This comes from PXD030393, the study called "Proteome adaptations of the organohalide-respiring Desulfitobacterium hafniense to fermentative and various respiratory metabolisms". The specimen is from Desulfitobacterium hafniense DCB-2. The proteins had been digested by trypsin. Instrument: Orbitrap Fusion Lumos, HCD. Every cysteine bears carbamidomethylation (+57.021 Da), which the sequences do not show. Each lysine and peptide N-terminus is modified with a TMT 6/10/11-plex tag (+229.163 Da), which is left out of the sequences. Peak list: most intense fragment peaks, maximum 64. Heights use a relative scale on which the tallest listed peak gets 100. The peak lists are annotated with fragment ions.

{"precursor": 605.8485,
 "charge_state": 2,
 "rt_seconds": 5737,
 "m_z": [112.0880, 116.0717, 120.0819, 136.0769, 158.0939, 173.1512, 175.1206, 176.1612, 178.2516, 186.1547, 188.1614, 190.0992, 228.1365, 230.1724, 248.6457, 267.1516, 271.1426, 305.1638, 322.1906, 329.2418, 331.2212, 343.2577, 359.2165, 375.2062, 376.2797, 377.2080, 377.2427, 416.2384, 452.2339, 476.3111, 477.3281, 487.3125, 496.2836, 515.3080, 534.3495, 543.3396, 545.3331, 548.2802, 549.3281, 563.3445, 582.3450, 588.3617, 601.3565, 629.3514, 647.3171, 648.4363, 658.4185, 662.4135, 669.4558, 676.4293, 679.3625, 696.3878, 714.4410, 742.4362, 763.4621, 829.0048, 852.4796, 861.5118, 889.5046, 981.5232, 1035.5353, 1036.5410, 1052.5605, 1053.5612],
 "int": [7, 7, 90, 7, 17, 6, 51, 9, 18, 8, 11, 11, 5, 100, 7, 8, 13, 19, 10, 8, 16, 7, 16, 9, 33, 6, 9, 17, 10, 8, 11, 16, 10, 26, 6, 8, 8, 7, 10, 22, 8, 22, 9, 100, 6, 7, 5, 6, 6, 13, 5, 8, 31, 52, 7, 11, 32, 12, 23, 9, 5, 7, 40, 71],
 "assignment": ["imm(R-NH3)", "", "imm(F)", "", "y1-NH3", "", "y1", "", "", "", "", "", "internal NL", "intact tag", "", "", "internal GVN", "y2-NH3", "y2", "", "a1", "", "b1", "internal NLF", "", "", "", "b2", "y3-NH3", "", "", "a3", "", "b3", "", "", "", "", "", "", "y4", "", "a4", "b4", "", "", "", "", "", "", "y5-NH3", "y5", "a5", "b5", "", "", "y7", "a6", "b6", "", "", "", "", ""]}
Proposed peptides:
#1 EGVNLFFR [confident, 99%]
Calculated mass: 1209.6709 Da
Precursor error: +9.5 ppm
Share of listed intensity explained: 60%
Bond coverage: 7 of 7
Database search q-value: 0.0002
Source protein: Cobalt ABC transporter, inner membrane subunit CbiQ (Dhaf_2603, B8FVC1)
Observed mass: 1209.682 Da
Residues the ladder does not order: none